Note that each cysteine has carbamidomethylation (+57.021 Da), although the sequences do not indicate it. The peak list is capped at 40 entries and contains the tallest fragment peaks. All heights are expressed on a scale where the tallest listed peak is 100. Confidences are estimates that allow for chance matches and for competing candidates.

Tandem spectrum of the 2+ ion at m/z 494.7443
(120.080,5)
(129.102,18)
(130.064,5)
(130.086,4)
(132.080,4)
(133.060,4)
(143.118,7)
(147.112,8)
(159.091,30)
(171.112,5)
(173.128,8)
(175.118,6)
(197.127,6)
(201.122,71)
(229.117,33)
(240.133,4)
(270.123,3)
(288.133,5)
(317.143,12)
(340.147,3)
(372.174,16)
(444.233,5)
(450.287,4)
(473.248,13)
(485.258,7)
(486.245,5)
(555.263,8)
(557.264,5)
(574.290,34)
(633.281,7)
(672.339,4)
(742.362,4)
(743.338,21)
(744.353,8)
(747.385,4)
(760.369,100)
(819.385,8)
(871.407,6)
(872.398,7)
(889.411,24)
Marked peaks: y1 133.060; y3 317.143; y4 473.248; y5 574.290; y6 760.369; y7 889.411; b2 229.117; b5 672.339; y5-NH3 557.264; y6-H2O 742.362; y6-NH3 743.338; y6-NH3(2+) 372.174; y7-H2O 871.407; a2 201.122; int(WT-H2O) 270.123; int(WT) 288.133; int(WTR) 444.233; W immonium 159.091
Interpretation: VEWTRPSN [0.99]
PTMs: none; Calculated mass: 987.4774 Da; Precursor mass error: -3.4 ppm; Explained intensity: 74%; Protein match: Eukaryotic translation initiation factor 3 subunit G (eif-3.G, Q19706); Location: 255-262; Neutral mass: 987.474 Da

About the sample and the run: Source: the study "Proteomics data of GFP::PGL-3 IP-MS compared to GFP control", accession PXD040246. The sample comes from Caenorhabditis elegans. Recorded for this sample: material: embryos; treatment: heat stress (26 °C); extract: GFP-Trap immunoprecipitation. The enzyme used for digestion was trypsin. Instrument: Orbitrap Exploris 480 (fragmentation by HCD).